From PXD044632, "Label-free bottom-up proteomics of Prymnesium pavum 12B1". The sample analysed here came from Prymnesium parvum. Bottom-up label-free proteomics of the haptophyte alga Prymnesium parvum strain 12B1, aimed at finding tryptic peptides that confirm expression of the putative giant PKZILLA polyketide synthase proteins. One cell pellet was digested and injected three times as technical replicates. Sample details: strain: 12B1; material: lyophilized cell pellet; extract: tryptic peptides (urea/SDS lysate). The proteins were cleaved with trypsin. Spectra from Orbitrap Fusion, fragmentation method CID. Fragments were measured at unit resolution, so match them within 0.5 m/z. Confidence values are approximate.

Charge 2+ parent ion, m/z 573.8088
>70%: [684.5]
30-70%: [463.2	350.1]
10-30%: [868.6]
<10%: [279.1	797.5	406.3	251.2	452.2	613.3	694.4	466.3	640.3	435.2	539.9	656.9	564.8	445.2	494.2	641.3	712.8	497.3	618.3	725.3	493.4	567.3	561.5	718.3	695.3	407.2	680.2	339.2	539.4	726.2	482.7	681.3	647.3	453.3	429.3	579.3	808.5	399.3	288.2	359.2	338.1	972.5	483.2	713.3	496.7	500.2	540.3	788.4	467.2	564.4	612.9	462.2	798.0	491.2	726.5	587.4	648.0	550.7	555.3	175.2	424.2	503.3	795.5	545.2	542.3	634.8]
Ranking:
1. DYALPDLALR (0.99)
Formula: C52H83N13O16
Error: -4.4 ppm
Explained intensity: 66%
Bonds covered: 3 of 9
From protein: Peptidase M14 domain-containing protein (AB1Y20_000392, A0AB34K5Q5)
Protein positions: 83-92
Species: Prymnesium parvum
Peak identities: a2 (251.2) | b2 (279.1) | b3 (350.1) | a4 (435.2) | b4-18 (445.2) | b4 (463.2) | p-18^2+ (564.8) | y6 (684.5) | y7 (797.5) | y8 (868.6)